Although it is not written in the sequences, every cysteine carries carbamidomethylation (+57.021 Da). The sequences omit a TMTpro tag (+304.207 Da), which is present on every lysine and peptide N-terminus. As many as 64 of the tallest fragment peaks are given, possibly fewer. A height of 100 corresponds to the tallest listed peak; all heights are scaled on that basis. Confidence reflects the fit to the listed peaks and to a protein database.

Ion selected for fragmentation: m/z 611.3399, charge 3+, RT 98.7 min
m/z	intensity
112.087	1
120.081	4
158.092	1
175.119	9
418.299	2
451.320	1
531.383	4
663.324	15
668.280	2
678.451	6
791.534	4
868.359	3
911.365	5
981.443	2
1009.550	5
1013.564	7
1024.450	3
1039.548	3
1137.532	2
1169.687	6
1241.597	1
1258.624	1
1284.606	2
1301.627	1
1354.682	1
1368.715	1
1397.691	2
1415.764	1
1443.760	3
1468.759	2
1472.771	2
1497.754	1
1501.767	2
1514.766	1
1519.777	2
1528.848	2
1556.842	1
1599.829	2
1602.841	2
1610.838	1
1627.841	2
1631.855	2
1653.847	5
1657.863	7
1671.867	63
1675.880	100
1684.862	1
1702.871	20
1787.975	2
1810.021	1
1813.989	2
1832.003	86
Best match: LLFLLGADGGCITR with a sodium ion in place of a proton (+21.982 Da); the site is not settled
Match confidence: strong, 90%
Source protein: NADH-ubiquinone oxidoreductase 75 kDa subunit, mitochondrial (Ndufs1, Q66HF1)
Residues: 544-557
Precursor neutral mass: 1830.998 Da
Ions assigned:
ion	m/z
imm(R-NH3)	112.087
imm(F)	120.081
y1-NH3	158.092
y1	175.119
b1	418.299
b2	531.383
y6	663.324
b3	678.451
b4	791.534
y9-NH3	911.365
y10-NH3	1024.450
y11-NH3	1137.532
b8	1169.687
y12-NH3	1284.606
y12	1301.627
y13-NH3	1397.691
a11	1415.764
b11	1443.760
a12	1528.848
b12	1556.842
p	1832.003

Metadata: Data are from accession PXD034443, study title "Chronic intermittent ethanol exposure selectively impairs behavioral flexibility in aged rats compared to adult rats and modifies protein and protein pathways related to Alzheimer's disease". Sampled organism(s): Rattus norvegicus. The sample: material: hippocampus; time: aged (70 weeks old at start); tmt mix: ethanol gavage and water gavage rats; fraction: 4. The proteins had been digested by trypsin. What were the spectra measured on? Q Exactive HF.